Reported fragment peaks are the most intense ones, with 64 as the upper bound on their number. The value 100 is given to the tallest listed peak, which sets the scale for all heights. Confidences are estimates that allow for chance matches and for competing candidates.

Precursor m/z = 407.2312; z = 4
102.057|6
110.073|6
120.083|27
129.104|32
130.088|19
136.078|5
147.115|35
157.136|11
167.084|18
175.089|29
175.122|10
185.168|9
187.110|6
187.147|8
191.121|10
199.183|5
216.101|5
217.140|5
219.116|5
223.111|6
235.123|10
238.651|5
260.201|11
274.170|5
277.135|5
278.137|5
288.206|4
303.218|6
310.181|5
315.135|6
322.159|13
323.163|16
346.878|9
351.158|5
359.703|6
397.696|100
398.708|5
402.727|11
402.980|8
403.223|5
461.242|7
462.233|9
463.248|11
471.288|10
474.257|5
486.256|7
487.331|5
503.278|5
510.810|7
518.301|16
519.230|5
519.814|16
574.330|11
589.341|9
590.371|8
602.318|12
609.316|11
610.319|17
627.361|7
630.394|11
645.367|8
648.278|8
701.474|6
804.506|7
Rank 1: QMITNPHTISSIKR (very likely, 90%)
Mods: none | Calculated mass: 1624.8719 Da | Share of listed intensity explained: 16% | Bond coverage: 8 of 13 | Precursor neutral mass: 1624.896 Da | Order taken from the database: Q1-I3, T4-N5, S10-I12
Assignments:
102.057|6 <unassigned>
110.073|6 <imm(H)>
120.083|27 <unassigned>
129.104|32 <unassigned>
130.088|19 <unassigned>
136.078|5 <unassigned>
147.115|35 <unassigned>
157.136|11 <unassigned>
167.084|18 <unassigned>
175.089|29 <unassigned>
175.122|10 <y1>
185.168|9 <unassigned>
187.110|6 <unassigned>
187.147|8 <unassigned>
191.121|10 <unassigned>
199.183|5 <unassigned>
216.101|5 <unassigned>
217.140|5 <unassigned>
219.116|5 <unassigned>
223.111|6 <unassigned>
235.123|10 <unassigned>
238.651|5 <unassigned>
260.201|11 <unassigned>
274.170|5 <unassigned>
277.135|5 <unassigned>
278.137|5 <unassigned>
288.206|4 <unassigned>
303.218|6 <y2>
310.181|5 <unassigned>
315.135|6 <unassigned>
322.159|13 <unassigned>
323.163|16 <unassigned>
346.878|9 <y9³⁺>
351.158|5 <unassigned>
359.703|6 <unassigned>
397.696|100 <unassigned>
398.708|5 <unassigned>
402.727|11 <prec-H2O⁴⁺>
402.980|8 <prec-H2O⁴⁺+i>
403.223|5 <unassigned>
461.242|7 <unassigned>
462.233|9 <b8²⁺>
463.248|11 <unassigned>
471.288|10 <y8²⁺>
474.257|5 <unassigned>
486.256|7 <unassigned>
487.331|5 <unassigned>
503.278|5 <unassigned>
510.810|7 <y9-H2O²⁺>
518.301|16 <unassigned>
519.230|5 <unassigned>
519.814|16 <y9²⁺>
574.330|11 <unassigned>
589.341|9 <unassigned>
590.371|8 <y5>
602.318|12 <unassigned>
609.316|11 <unassigned>
610.319|17 <unassigned>
627.361|7 <y11²⁺>
630.394|11 <unassigned>
645.367|8 <unassigned>
648.278|8 <unassigned>
701.474|6 <unassigned>
804.506|7 <y7>

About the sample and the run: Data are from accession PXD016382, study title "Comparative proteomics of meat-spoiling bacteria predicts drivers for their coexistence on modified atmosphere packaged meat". Sample details: material: bacterial cells; medium: meat simulation medium; time: exponential growth phase. Proteins were proteolysed with trypsin. Data were collected with HCD fragmentation on Q Exactive HF-X.